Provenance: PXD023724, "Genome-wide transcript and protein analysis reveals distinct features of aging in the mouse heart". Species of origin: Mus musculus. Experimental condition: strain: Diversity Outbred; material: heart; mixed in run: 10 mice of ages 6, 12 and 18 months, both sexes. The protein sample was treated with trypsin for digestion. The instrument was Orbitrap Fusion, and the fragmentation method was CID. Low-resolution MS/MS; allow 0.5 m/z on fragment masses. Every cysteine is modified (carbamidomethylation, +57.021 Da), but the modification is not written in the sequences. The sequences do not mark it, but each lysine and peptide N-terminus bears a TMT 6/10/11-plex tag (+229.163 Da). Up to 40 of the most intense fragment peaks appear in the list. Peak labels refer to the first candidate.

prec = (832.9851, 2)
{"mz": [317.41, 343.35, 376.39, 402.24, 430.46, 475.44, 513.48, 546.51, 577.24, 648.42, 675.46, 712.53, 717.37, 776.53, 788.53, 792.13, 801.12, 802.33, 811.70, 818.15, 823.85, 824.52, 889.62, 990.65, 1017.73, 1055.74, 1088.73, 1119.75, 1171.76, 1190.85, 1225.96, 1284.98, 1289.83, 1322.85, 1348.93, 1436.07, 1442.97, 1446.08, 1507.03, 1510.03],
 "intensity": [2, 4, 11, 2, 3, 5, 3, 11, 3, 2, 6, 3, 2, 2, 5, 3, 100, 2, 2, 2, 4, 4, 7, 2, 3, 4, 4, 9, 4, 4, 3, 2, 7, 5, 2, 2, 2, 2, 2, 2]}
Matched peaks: 376.39 y_1 +K; 475.44 y_2 +V; 546.51 y_3 +A; 675.46 y_4 +E; 788.53 y_5 +L; 889.62 y_6 +T; 1017.73 y_7 +Q; 1088.73 y_8 +A; 1348.93 y_10 +LM(+15.99); 317.41 b_1 +S; 430.46 b_2 +L; 648.42 b_4 +M(+15.99)A; 776.53 b_5 +Q; 990.65 b_7 +TL; 1119.75 b_8 +E; 1190.85 b_9 +A; 1289.83 b_10 +V
Ranked matches:
1) SLM(+15.99)AQTLEAVK: 99%
Calculated monoisotopic mass: 1663.9584 Da | Mass error: -1.7 ppm | Backbone bonds with an ion: 10 of 10 | Protein match: Small ribosomal subunit protein uS7m (Mrps7, Q80X85) | Protein positions: 109-119 | Precursor neutral mass: 1663.956 Da